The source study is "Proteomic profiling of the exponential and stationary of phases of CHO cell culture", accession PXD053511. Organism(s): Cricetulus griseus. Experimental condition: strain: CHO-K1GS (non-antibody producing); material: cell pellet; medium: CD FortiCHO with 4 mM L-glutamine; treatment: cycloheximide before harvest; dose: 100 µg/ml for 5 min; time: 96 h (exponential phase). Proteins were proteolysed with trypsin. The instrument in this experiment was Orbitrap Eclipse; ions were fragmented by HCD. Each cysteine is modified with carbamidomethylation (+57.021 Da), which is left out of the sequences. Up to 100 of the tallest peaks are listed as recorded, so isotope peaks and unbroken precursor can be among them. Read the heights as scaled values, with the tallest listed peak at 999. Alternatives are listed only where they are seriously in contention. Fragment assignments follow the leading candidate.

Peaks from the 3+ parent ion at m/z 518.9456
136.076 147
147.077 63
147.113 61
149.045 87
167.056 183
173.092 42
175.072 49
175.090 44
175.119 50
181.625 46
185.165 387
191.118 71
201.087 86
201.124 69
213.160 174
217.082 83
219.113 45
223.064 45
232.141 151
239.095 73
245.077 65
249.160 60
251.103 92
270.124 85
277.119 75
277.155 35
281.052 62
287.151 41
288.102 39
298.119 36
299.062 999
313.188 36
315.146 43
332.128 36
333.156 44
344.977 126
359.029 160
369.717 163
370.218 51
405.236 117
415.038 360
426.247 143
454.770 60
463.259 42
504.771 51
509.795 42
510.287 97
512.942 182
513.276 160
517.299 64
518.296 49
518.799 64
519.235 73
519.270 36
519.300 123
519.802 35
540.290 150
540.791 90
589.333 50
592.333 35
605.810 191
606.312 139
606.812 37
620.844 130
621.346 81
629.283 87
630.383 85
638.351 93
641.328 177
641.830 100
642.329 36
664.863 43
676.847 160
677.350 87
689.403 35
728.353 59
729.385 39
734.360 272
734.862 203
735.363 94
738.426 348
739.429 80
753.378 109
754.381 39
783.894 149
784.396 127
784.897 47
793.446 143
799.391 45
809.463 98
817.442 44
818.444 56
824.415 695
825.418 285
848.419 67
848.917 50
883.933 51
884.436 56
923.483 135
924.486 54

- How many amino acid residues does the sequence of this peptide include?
  Its length is 14 residues.

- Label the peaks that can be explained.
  [(738.426, "y7"), (512.942, "precursor-H2O^3"), (369.717, "y7^2"), (513.276, "precursor-H2O^3 M+1"), (426.247, "y4"), (620.844, "y12^2"), (405.236, "y8^2"), (809.463, "y8"), (510.287, "y10-NH3^2"), (629.283, "b5-H2O"), (621.346, "y12^2 M+1"), (739.429, "y7 M+1"), (454.770, "y9^2"), (728.353, "b6-H2O"), (370.218, "y7^2 M+1"), (175.119, "y1"), (799.391, "b7-H2O"), (315.146, "b2"), (509.795, "y10-H2O^2"), (287.151, "a2"), (298.119, "b2-NH3"), (592.333, "y11^2")]

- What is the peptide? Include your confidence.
  QWGFQVAPSKPGPR
Confidence: near certain, 99%

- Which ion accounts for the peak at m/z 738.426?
  That peak, m/z 738.426, is y7: the last 7 residues (PSKPGPR), charge 1+.

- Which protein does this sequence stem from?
  ATP-dependent RNA helicase (Ddx31, A0A9J7GCV1), residues 728 to 741.

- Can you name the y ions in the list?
  y1, y4, y7, y8, y9, y11 and y12.

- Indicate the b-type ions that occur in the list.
  b2.